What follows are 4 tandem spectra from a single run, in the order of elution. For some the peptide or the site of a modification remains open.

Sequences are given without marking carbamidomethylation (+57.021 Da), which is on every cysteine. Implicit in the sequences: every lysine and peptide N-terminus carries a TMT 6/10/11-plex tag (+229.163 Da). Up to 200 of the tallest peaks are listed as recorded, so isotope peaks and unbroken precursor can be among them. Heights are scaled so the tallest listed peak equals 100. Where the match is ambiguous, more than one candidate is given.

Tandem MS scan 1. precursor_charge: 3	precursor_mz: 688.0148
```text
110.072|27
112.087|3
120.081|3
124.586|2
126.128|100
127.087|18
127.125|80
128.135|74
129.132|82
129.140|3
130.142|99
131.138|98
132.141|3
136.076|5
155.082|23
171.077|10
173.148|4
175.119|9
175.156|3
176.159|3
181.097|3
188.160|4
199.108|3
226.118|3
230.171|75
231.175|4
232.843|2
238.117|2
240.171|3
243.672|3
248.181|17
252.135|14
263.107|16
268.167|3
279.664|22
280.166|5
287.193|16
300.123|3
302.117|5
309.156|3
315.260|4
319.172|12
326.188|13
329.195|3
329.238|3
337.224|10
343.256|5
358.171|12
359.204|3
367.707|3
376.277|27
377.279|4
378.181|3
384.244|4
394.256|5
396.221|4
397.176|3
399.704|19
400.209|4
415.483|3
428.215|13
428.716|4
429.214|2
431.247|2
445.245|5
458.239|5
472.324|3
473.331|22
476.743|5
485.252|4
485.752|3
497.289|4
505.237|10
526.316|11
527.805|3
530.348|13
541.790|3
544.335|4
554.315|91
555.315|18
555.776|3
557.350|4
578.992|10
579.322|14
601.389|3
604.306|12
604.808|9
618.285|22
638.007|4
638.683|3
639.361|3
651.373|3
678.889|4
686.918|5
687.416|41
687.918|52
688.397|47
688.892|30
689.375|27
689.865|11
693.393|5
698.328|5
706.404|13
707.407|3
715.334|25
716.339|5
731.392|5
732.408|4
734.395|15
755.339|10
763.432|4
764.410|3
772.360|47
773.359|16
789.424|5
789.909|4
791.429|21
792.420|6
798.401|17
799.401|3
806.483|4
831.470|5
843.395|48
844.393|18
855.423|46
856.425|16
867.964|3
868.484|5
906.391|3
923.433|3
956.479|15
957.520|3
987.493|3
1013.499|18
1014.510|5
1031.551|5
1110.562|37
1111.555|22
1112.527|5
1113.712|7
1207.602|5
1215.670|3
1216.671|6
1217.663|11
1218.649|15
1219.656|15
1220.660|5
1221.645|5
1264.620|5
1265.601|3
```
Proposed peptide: GPP(+15.99)GPM(+15.99)GPPGLAGPP(+15.99)GESGR 0.80 or GPP(+15.99)GP(+15.99)MGPPGLAGPP(+15.99)GESGR 0.10
The doubt is over which residue is modified.
Taxon: Homo sapiens
Peaks accounted for (first sequence):
imm. R-NH3: 112.087
tag reporter: 126.128
GP-CO internal: 127.087
tag reporter: 127.125
tag reporter: 128.135
tag reporter: 129.132
tag reporter: 129.140
tag reporter: 130.142
tag reporter: 131.138
tag reporter isotope: 132.141
GP internal: 155.082
P(+15.99)G internal: 171.077
y(1): 175.119
AGP internal: 226.118
whole tag: 230.171
whole tag isotope: 231.175
GPP internal: 252.135
PGL internal: 268.167
b(1): 287.193
GPM(+15.99) internal: 302.117
GPPG internal: 309.156
y(3): 319.172
y(7)²⁺: 358.171
b(2): 384.244
PGLAG internal: 396.221
b(3): 497.289
y(5): 505.237
a(4): 526.316
b(4): 554.315
b(4) isotope: 555.315
y(12)²⁺: 555.776
y(13)²⁺: 604.306
y(13)²⁺ isotope: 604.808
y(6): 618.285
b(5): 651.373
y(7): 715.334
y(7) isotope: 716.339
y(8)-NH3: 755.339
y(8): 772.360
y(8) isotope: 773.359
b(7)-CH4SO: 791.429
b(6): 798.401
b(6) isotope: 799.401
y(9): 843.395
y(9) isotope: 844.393
b(7): 855.423
b(7) isotope: 856.425
y(10): 956.479
y(11): 1013.499
y(11) isotope: 1014.510
y(12): 1110.562
y(12) isotope: 1111.555
y(13): 1207.602
y(14): 1264.620

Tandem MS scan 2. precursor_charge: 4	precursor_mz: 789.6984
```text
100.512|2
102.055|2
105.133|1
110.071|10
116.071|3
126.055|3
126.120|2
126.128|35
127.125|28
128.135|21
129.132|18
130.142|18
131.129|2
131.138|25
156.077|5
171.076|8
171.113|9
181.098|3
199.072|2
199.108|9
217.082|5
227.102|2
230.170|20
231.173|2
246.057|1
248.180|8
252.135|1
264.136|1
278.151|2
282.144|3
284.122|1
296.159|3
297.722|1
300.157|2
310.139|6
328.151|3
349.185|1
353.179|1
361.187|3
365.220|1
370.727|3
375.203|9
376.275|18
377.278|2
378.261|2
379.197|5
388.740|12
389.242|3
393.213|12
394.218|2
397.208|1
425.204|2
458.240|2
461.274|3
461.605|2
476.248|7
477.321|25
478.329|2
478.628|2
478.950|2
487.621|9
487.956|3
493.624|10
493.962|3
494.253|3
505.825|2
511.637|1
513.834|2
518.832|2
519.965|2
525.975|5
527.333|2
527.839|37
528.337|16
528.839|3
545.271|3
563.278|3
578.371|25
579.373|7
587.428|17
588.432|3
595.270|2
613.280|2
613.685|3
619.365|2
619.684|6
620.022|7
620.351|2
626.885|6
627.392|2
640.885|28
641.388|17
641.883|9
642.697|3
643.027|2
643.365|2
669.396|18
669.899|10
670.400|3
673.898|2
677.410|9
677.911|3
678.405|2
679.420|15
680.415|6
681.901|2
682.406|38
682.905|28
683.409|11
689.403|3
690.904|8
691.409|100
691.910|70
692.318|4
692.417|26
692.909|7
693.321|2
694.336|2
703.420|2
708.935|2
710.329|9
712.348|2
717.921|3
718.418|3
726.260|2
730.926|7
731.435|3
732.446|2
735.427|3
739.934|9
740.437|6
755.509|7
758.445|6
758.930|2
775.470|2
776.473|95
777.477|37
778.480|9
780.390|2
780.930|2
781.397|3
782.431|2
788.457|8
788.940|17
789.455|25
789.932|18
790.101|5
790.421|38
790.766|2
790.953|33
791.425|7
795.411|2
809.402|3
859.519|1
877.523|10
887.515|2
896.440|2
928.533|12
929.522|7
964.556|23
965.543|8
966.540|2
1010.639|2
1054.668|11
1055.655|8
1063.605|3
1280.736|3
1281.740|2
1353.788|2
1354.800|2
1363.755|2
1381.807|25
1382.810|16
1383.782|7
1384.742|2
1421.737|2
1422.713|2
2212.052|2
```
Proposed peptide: KPAPTTPETPPPTTSEVSTPTTTK as its M+2 isotope 0.99
Formula: C131[13C]12H236N29[15N]3O46
Monoisotopic mass: 3152.7425 Da
Backbone bonds with an ion: 15 of 23
Taxon: Homo sapiens
Residues whose order the peaks leave open: P2-A3, P4-T6, P7-E8, P11-T13, T14-E16
Peaks accounted for:
imm. E: 102.055
tag reporter: 126.120
tag reporter: 126.128
tag reporter: 127.125
tag reporter: 128.135
tag reporter: 129.132
tag reporter: 130.142
tag reporter: 131.138
PT-CO internal: 171.113
PT-H2O internal: 181.098
SE-H2O internal: 199.072
PT internal: 199.108
SE internal: 217.082
PE internal: 227.102
whole tag: 230.170
whole tag isotope: 231.173
TPP-H2O internal: 278.151
PTT-H2O internal: 282.144
TPP internal: 296.159
PTT internal: 300.157
TPE-H2O internal: 310.139
TPE internal: 328.151
y(1): 376.275
y(1) isotope: 377.278
b(3)²⁺: 378.261
y(5)²⁺: 388.740
y(5)²⁺ isotope: 389.242
TPPP internal: 393.213
TPPP internal isotope: 394.218
PTTP internal: 397.208
PETP internal: 425.204
y(2): 477.321
y(2) isotope: 478.329
b(6)-H2O²⁺: 518.832
b(6)²⁺: 527.839
b(6)²⁺ isotope: 528.337
b(6)²⁺ 2nd isotope: 528.839
y(3): 578.371
y(3) isotope: 579.373
b(1): 587.428
b(1) isotope: 588.432
PPTTSE internal: 613.280
b(8)²⁺: 640.885
b(8)²⁺ isotope: 641.388
y(4): 679.420
b(9)-H2O²⁺: 682.406
b(9)-H2O²⁺ isotope: 682.905
b(9)-H2O²⁺ 2nd isotope: 683.409
b(9)²⁺: 691.409
b(9)²⁺ isotope: 691.910
b(9)²⁺ 2nd isotope: 692.417
b(10)-H2O²⁺: 730.926
b(10)²⁺: 739.934
b(10)²⁺ isotope: 740.437
b(3): 755.509
y(5): 776.473
y(5) isotope: 777.477
y(5) 2nd isotope: 778.480
y(13)-H2O²⁺: 780.930
y(6)-H2O: 859.519
y(6): 877.523
b(13)²⁺: 887.515
b(14)-NH3²⁺: 929.522
y(7): 964.556
b(6): 1054.668
y(8): 1063.605
b(9): 1381.807
b(9) isotope: 1382.810

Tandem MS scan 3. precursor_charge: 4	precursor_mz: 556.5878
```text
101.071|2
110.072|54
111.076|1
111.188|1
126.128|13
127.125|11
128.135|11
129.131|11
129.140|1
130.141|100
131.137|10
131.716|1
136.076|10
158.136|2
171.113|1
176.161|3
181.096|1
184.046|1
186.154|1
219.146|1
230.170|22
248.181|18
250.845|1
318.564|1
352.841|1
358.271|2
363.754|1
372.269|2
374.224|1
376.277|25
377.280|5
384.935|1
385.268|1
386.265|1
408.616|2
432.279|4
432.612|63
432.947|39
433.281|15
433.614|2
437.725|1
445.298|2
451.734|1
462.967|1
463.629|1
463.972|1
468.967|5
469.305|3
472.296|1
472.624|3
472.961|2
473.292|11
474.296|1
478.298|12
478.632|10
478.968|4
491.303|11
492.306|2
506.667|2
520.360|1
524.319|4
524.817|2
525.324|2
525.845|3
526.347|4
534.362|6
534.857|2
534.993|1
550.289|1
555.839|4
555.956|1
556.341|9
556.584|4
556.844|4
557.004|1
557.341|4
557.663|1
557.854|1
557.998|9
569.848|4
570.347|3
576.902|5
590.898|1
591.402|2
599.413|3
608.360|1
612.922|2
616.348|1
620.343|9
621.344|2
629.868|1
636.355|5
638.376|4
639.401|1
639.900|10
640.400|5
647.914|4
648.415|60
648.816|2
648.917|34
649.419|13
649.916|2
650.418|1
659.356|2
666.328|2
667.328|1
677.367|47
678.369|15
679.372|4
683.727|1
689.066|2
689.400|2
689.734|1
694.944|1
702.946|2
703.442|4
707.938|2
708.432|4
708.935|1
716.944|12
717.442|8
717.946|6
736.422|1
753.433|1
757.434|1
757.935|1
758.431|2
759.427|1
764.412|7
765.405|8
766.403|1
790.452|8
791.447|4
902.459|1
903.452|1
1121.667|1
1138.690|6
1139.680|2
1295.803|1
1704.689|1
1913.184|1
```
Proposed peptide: RKPLNIDHLGEDK as its M+1 isotope 0.99
Formula: C90[13C]12H171N24[15N]3O27
Monoisotopic mass: 2221.3151 Da
Backbone bonds with an ion: 10 of 12
Taxon: Homo sapiens
Residues whose order the peaks leave open: R1-K2, P3-L4
Peaks accounted for:
imm. H: 110.072
imm. H isotope: 111.076
tag reporter: 126.128
tag reporter: 127.125
tag reporter: 128.135
tag reporter: 129.131
tag reporter: 129.140
tag reporter: 130.141
tag reporter: 131.137
LG internal: 171.113
whole tag: 230.170
b(4)³⁺: 318.564
a(1): 358.271
b(2)-NH3²⁺: 363.754
b(2)²⁺: 372.269
y(1): 376.277
y(1) isotope: 377.280
b(7)³⁺: 432.612
b(7)³⁺ isotope: 432.947
b(7)³⁺ 2nd isotope: 433.281
b(7)³⁺ 3rd isotope: 433.614
y(2)-H2O: 473.292
y(2)-H2O isotope: 474.296
b(8)³⁺: 478.298
b(8)³⁺ isotope: 478.632
b(8)³⁺ 2nd isotope: 478.968
y(2): 491.303
y(2) isotope: 492.306
b(5)-NH3²⁺: 525.845
b(5)-NH3²⁺ isotope: 526.347
b(5)²⁺: 534.362
b(10)³⁺: 534.993
p⁴⁺: 556.341
b(6)²⁺: 590.898
b(6)²⁺ isotope: 591.402
b(12)³⁺: 616.348
y(3): 620.343
y(3) isotope: 621.344
b(7)-H2O²⁺: 639.401
b(7)-NH3²⁺: 639.900
b(7)-NH3²⁺ isotope: 640.400
b(7)²⁺: 648.415
b(7)²⁺ isotope: 648.917
b(7)²⁺ 2nd isotope: 649.419
b(7)²⁺ 3rd isotope: 649.916
y(4)-H2O: 659.356
y(4): 677.367
y(4) isotope: 678.369
y(4) 2nd isotope: 679.372
b(8)-H2O²⁺: 707.938
b(8)-NH3²⁺: 708.432
b(8)-NH3²⁺ isotope: 708.935
b(8)²⁺: 716.944
b(8)²⁺ isotope: 717.442
b(8)²⁺ 2nd isotope: 717.946
y(5): 790.452

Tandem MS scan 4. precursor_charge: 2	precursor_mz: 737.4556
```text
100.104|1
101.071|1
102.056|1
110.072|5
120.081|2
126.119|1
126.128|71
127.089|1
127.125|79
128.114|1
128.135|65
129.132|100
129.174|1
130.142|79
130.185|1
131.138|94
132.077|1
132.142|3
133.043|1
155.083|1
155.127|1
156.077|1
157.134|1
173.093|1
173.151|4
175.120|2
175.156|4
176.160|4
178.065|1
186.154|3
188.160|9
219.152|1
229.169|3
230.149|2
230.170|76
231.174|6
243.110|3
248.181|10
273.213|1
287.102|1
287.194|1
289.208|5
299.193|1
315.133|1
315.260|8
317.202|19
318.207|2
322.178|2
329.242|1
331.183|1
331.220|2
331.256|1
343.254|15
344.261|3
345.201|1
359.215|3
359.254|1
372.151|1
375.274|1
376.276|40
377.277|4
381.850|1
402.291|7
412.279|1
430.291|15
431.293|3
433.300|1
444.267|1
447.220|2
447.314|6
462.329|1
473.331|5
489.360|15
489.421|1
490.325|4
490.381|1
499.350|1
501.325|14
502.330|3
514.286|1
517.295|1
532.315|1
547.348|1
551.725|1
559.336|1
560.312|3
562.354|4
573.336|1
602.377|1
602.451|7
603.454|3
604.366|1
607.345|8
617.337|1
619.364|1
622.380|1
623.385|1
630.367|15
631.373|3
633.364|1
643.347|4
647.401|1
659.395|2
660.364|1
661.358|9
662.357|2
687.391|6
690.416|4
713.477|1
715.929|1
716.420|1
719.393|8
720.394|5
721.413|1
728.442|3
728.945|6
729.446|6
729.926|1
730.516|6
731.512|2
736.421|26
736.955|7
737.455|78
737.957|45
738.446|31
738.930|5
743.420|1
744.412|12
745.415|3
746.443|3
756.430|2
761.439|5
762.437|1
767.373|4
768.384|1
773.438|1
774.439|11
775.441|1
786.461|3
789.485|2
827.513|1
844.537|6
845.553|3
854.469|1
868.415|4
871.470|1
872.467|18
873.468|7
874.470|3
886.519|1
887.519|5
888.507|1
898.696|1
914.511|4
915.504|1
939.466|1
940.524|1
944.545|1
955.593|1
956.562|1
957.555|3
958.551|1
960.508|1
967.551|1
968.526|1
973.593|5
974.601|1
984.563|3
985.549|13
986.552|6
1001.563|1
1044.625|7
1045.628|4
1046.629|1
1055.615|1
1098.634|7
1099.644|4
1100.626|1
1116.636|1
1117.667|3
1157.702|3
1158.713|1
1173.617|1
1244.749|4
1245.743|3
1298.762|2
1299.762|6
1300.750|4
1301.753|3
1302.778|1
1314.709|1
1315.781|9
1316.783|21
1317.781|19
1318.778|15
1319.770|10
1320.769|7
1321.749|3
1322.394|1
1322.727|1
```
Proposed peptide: SLAENQLLK 0.99
Formula: C60[13C]8H118N14[15N]2O19
Monoisotopic mass: 1472.8968 Da
Backbone bonds with an ion: 8 of 8
Taxon: Homo sapiens
Termini: one end was not made by the enzyme
Residues whose order the peaks leave open: none
Peaks accounted for:
imm. Q: 101.071
imm. E: 102.056
tag reporter: 126.119
tag reporter: 126.128
tag reporter: 127.125
tag reporter: 128.135
tag reporter: 129.132
tag reporter: 130.142
tag reporter: 131.138
tag reporter isotope: 132.142
whole tag: 230.170
whole tag isotope: 231.174
NQ internal: 243.110
a(1): 289.208
AEN internal: 315.133
b(1): 317.202
b(1) isotope: 318.207
y(1)-NH3: 359.254
ENQ internal: 372.151
y(1): 376.276
y(1) isotope: 377.277
a(2): 402.291
b(2)-H2O: 412.279
b(2): 430.291
b(2) isotope: 431.293
a(3): 473.331
y(2): 489.360
b(3): 501.325
b(3) isotope: 502.330
y(3): 602.451
y(3) isotope: 603.454
b(4): 630.367
b(4) isotope: 631.373
y(4)-NH3: 713.477
p-H2O²⁺: 728.442
p-NH3²⁺: 728.945
p-NH3²⁺ isotope: 729.446
y(4): 730.516
p²⁺: 737.455
p²⁺ isotope: 737.957
b(5): 744.412
b(5) isotope: 745.415
y(5)-NH3: 827.513
y(5): 844.537
b(6)-H2O: 854.469
b(6): 872.467
b(6) isotope: 873.468
b(6) 2nd isotope: 874.470
y(6)-H2O: 955.593
y(6)-NH3: 956.562
a(7): 957.555
a(7) isotope: 958.551
b(7)-H2O: 967.551
b(7)-NH3: 968.526
y(6): 973.593
y(6) isotope: 974.601
b(7): 985.549
b(7) isotope: 986.552
y(7): 1044.625
y(7) isotope: 1045.628
y(7) 2nd isotope: 1046.629
b(8): 1098.634
b(8) isotope: 1099.644
y(8): 1157.702
y(8) isotope: 1158.713

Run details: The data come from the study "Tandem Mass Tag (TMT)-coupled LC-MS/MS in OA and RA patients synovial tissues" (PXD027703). Species of origin: Homo sapiens. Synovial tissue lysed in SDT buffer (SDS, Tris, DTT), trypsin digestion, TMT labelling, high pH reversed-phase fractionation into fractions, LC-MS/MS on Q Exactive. The sample: run type: fraction series; material: synovial tissue; mixed groups: rheumatoid arthritis pools and osteoarthritis pools; extract: high pH reversed-phase peptide fraction. The protease here was trypsin. Which instrument and fragmentation? Q Exactive and HCD.